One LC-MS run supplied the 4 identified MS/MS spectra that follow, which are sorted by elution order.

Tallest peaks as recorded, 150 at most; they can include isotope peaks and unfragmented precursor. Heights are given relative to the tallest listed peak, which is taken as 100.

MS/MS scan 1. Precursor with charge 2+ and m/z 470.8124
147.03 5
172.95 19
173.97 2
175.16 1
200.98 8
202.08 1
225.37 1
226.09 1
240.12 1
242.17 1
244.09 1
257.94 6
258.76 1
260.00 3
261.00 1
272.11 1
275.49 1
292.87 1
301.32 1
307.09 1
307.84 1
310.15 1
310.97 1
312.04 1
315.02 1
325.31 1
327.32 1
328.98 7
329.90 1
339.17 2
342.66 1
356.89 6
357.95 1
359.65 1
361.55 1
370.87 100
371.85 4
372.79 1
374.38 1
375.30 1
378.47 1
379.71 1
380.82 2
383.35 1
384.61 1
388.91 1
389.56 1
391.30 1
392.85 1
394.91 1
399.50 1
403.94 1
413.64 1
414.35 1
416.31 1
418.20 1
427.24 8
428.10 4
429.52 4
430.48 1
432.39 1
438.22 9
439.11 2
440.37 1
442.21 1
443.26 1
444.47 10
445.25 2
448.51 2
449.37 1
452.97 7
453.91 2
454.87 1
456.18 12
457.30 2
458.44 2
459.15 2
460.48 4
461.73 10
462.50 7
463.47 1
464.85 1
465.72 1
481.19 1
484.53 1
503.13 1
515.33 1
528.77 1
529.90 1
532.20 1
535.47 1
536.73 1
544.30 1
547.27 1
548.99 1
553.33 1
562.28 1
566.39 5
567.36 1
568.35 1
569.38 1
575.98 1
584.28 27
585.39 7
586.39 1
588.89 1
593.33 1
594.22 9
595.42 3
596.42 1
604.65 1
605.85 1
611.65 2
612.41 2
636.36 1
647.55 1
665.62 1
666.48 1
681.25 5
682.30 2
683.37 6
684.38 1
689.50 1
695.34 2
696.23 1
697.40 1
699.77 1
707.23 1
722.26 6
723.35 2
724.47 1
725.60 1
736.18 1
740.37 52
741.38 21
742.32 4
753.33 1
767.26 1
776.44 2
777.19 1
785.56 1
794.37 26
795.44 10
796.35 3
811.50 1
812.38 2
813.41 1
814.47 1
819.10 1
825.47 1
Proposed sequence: SLGVKPVLK
P(correct): 0.99
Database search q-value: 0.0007
Neutral mass: 939.610 Da
Order not shown by the fragments: P6-V7
Matched peaks: 147.03 (y1) | 172.95 (a2) | 200.98 (b2) | 257.94 (b3) | 260.00 (y2) | 370.87 (y7²⁺) | 427.24 (y8²⁺) | 438.22 (y4-H2O) | 439.11 (y4-H2O+i) | 456.18 (y4) | 457.30 (y4+i) | 461.73 (precursor-H2O²⁺) | 584.28 (y5) | 585.39 (y5+i) | 681.25 (b7) | 682.30 (b7+i) | 683.37 (y6) | 684.38 (y6+i) | 740.37 (y7) | 741.38 (y7+i) | 794.37 (b8) | 795.44 (b8+i)

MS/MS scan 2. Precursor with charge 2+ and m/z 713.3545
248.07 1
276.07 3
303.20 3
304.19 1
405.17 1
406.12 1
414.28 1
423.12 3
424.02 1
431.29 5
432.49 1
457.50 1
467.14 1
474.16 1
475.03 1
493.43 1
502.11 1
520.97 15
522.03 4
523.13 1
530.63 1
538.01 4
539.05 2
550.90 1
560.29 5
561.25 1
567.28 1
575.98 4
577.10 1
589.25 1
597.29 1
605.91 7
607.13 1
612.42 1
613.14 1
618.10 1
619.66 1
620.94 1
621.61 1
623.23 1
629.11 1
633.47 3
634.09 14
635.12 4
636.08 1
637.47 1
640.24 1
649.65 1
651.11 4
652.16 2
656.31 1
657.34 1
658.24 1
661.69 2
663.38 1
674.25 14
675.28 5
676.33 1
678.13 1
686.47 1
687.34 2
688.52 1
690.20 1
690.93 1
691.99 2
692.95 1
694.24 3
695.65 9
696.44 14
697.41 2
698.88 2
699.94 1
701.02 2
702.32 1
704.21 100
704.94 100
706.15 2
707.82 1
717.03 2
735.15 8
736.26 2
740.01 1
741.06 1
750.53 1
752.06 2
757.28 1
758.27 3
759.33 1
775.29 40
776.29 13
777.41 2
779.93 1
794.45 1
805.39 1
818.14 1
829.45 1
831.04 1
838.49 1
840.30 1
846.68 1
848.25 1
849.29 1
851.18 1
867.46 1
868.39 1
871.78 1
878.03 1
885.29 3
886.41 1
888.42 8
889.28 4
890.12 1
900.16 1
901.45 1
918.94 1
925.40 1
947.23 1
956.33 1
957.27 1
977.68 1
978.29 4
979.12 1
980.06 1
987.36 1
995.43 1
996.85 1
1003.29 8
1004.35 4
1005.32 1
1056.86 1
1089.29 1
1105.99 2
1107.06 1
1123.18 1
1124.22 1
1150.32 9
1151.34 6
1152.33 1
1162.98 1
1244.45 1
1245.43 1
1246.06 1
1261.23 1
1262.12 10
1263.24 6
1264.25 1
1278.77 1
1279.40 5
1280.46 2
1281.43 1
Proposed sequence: QFFDITNEQGVK
P(correct): 0.99
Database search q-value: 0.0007
Neutral mass: 1424.694 Da
Order not shown by the fragments: Q1-F2, G10-K12
Matched peaks: 276.07 (b2) | 303.20 (y3) | 423.12 (b3) | 424.02 (b3+i) | 431.29 (y4) | 432.49 (y4+i) | 520.97 (b4-NH3) | 522.03 (b4-NH3+i) | 538.01 (b4) | 539.05 (b4+i) | 560.29 (y5) | 561.25 (y5+i) | 575.98 (y10²⁺) | 634.09 (b5-NH3) | 635.12 (b5-NH3+i) | 651.11 (b5) | 652.16 (b5+i) | 674.25 (y6) | 675.28 (y6+i) | 704.21 (precursor-H2O²⁺) | 735.15 (b6-NH3) | 736.26 (b6-NH3+i) | 758.27 (y7-NH3) | 759.33 (y7-NH3+i) | 775.29 (y7) | 776.29 (y7+i) | 888.42 (y8) | 889.28 (y8+i) | 978.29 (b8-NH3) | 979.12 (b8-NH3+i) | 1003.29 (y9) | 1004.35 (y9+i) | 1150.32 (y10) | 1151.34 (y10+i)

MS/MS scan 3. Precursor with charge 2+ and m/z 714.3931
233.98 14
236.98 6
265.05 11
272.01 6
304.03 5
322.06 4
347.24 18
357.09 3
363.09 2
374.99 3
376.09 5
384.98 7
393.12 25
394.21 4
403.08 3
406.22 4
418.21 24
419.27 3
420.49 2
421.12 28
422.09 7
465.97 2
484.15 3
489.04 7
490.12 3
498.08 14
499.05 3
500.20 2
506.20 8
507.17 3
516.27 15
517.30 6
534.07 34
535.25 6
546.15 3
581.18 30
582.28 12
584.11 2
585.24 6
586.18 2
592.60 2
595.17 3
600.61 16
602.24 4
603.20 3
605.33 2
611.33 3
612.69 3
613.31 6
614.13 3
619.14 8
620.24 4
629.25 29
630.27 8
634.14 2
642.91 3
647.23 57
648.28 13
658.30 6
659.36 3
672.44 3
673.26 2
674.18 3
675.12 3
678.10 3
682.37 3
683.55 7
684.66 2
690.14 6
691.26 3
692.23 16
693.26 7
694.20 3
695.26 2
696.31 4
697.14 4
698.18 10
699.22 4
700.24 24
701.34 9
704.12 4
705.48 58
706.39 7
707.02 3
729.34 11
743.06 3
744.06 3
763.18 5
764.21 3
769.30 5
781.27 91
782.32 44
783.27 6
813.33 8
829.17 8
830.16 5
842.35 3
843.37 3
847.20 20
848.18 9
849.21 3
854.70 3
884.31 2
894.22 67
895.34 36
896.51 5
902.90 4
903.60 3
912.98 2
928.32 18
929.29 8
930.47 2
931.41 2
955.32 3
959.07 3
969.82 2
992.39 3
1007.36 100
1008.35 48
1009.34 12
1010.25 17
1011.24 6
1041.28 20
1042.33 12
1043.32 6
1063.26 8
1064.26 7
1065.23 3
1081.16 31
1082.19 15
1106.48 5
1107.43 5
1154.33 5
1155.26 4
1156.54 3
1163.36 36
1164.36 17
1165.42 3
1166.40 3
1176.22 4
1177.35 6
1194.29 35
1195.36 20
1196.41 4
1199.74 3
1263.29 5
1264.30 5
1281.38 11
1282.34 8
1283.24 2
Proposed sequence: YTGVLLAEYALSK
P(correct): 0.99
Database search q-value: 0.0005
Neutral mass: 1426.772 Da
Order not shown by the fragments: Y1-T2, A7-E8
Matched peaks: 233.98 (y2) | 236.98 (a2) | 265.05 (b2) | 322.06 (b3) | 393.12 (a4) | 403.08 (b4-H2O) | 418.21 (y4) | 419.27 (y4+i) | 421.12 (b4) | 422.09 (b4+i) | 506.20 (a5) | 516.27 (b5-H2O) | 517.30 (b5-H2O+i) | 534.07 (b5) | 535.25 (b5+i) | 581.18 (y5) | 582.28 (y5+i) | 629.25 (b6-H2O) | 630.27 (b6-H2O+i) | 647.23 (b6) | 648.28 (b6+i) | 692.23 (y6-H2O) | 693.26 (y6-H2O+i) | 700.24 (b7-H2O) | 701.34 (b7-H2O+i) | 705.48 (precursor-H2O²⁺) | 763.18 (y7-H2O) | 781.27 (y7) | 782.32 (y7+i) | 829.17 (b8-H2O) | 830.16 (b8-H2O+i) | 847.20 (b8) | 848.18 (b8+i) | 894.22 (y8) | 895.34 (y8+i) | 992.39 (b9-H2O) | 1007.36 (y9) | 1008.35 (y9+i) | 1010.25 (b9) | 1011.24 (b9+i) | 1063.26 (b10-H2O) | 1081.16 (b10) | 1082.19 (b10+i) | 1106.48 (y10) | 1163.36 (y11) | 1164.36 (y11+i) | 1194.29 (b11) | 1195.36 (b11+i) | 1281.38 (b12) | 1282.34 (b12+i)

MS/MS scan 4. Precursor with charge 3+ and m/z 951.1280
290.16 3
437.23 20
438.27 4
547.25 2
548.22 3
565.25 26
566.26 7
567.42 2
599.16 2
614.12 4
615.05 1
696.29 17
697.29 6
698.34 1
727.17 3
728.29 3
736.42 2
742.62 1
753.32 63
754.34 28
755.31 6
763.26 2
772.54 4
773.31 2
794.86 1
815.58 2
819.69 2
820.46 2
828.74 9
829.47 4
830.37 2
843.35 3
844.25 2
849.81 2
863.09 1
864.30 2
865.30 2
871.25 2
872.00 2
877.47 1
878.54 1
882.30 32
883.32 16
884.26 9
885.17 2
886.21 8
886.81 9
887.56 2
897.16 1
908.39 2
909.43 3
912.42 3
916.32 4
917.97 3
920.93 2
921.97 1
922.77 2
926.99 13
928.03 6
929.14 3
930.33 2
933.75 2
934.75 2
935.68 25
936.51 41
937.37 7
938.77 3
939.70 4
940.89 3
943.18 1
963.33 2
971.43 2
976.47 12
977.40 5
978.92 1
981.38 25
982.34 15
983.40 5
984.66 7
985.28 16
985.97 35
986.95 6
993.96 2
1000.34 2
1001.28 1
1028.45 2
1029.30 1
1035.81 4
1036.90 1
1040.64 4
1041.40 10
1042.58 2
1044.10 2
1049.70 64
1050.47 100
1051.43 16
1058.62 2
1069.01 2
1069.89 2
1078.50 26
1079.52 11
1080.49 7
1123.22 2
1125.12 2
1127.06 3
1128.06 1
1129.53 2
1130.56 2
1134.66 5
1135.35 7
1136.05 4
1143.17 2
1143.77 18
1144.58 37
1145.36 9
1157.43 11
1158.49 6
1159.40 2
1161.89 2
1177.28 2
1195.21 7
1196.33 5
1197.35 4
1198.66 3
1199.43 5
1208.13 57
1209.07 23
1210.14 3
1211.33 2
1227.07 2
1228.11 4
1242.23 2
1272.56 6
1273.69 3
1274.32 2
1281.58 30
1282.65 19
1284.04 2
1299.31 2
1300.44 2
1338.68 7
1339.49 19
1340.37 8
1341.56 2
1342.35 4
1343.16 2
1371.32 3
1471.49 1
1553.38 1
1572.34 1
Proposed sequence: EGVITVEDGKSLADELDVVEGMQFDR
P(correct): 0.99
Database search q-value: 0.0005
Neutral mass: 2850.362 Da
Order not shown by the fragments: E1-I4, T5-V6, E7-D8, G9-K10, S11-E15
Matched peaks: 290.16 (y2) | 437.23 (y3) | 438.27 (y3+i) | 547.25 (y4-H2O) | 548.22 (y4-NH3) | 565.25 (y4) | 566.26 (y4+i) | 696.29 (y5) | 697.29 (y5+i) | 753.32 (y6) | 754.34 (y6+i) | 772.54 (b15²⁺) | 828.74 (b16²⁺) | 843.35 (b8) | 865.30 (y7-NH3) | 882.30 (y7) | 883.32 (y7+i) | 886.81 (b17²⁺) | 912.42 (y16²⁺) | 926.99 (b18-H2O²⁺) | 976.47 (y17²⁺ or b19-H2O²⁺) | 981.38 (y8) | 982.34 (y8+i) | 985.97 (b19²⁺) | 1028.45 (b10) | 1029.30 (b10+i) | 1041.40 (b20-H2O²⁺ or b20-NH3²⁺) | 1050.47 (b20²⁺) | 1078.50 (b21²⁺) | 1127.06 (y20²⁺) | 1208.13 (b23²⁺) | 1227.07 (y22²⁺) | 1281.58 (b24²⁺) | 1339.49 (b25²⁺)

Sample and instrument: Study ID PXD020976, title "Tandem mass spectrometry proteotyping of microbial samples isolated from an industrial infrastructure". The digesting enzyme was trypsin. The measurements were made on LTQ Orbitrap. MS2 resolution: low (0.5 m/z tolerance).